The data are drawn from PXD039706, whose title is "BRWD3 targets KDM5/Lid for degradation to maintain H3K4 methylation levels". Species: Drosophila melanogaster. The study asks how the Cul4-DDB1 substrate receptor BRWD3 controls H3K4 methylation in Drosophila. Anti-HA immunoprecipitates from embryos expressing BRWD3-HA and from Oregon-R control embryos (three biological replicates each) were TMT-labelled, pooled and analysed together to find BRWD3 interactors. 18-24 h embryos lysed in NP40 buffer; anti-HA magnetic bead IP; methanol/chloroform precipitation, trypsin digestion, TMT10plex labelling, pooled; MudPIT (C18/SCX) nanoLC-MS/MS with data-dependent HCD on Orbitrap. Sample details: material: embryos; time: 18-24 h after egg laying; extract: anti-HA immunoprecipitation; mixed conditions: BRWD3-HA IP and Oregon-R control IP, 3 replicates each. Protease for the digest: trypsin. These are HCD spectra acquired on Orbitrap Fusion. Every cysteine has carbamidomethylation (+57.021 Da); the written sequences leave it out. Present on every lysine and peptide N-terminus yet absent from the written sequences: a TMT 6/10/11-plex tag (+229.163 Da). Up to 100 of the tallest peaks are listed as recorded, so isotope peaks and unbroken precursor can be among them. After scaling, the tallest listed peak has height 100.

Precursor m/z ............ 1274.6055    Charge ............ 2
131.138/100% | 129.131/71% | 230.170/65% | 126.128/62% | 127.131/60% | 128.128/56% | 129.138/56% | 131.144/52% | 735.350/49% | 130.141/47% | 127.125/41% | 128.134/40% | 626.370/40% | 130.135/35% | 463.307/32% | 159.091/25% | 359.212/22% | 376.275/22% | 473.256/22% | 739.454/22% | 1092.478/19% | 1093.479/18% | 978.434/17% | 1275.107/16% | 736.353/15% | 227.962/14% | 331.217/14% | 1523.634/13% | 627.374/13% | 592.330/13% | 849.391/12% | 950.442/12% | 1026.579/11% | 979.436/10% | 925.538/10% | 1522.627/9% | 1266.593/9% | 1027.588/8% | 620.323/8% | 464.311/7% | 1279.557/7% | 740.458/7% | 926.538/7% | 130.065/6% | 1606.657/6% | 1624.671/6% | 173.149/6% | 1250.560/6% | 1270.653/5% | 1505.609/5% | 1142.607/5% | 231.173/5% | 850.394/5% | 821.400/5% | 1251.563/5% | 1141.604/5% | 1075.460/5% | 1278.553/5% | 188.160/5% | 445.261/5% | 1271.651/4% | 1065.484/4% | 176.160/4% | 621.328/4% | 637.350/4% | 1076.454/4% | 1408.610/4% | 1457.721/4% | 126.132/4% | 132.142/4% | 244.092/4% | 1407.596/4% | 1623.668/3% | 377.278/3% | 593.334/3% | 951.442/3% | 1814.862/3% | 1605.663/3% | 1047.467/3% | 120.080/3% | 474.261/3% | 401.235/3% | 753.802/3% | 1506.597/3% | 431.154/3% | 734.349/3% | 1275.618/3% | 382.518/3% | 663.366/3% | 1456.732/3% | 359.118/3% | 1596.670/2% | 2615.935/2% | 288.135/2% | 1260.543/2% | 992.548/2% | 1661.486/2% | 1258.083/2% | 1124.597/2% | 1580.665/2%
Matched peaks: 376.275 y1 +K, 463.307 y2 +S, 626.370 y3 +Y, 739.454 y4 +I, 925.538 y5 +W, 1026.579 y6 +T, 1141.604 y7 +D, 1270.653 y8 +E, 1456.732 y9 +W, 359.212 b1 +E, 473.256 b2 +N, 620.323 b3 +F, 735.350 b4 +D, 849.391 b5 +N, 978.434 b6 +E, 1092.478 b7 +N, 1278.553 b8 +W, 1407.596 b9 +E, 1522.627 b10 +D, 1623.668 b11 +T, 1075.460 b7-NH3, 1260.543 b8-H2O, 1505.609 b10-NH3, 1605.663 b11-H2O, 1606.657 b11-NH3, 331.217 a1, 445.261 a2, 592.330 a3, 821.400 a5, 950.442 a6, 1250.560 a8, 244.092 int. NE, 288.135 int. TW, 359.118 int. DNE, 431.154 int. WED, 120.080 imm F, 159.091 imm W, 230.170 intact tag, 126.128 reporter ion, 126.132 reporter ion, 127.125 reporter ion, 127.131 reporter ion, 128.128 reporter ion, 128.134 reporter ion, 129.131 reporter ion, 129.138 reporter ion, 130.135 reporter ion, 130.141 reporter ion, 131.138 reporter ion, 131.144 reporter ion, 132.142 reporter ion 13C, 231.173 intact tag 13C, 377.278 y1 13C, 464.311 y2 13C, 474.261 b2 13C, 593.334 a3 13C, 621.328 b3 13C, 627.374 y3 13C, 736.353 b4 13C, 740.458 y4 13C, 850.394 b5 13C, 926.538 y5 13C, 951.442 a6 13C, 979.436 b6 13C, 1027.588 y6 13C, 1093.479 b7 13C, 1142.607 y7 13C, 1251.563 a8 13C, 1271.651 y8 13C, 1279.557 b8 13C, 1408.610 b9 13C, 1523.634 b10 13C, 1624.671 b11 13C
Putative peptide: ENFDNENWEDTWIYSK (0.99)
Mods: only the fixed ones
Molecular formula: C110[13C]8H164N24[15N]2O37
Error: +0.2 ppm
Share of listed intensity explained: 92%
Bonds covered: 15 of 15
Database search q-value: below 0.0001
Protein's organism: Drosophila melanogaster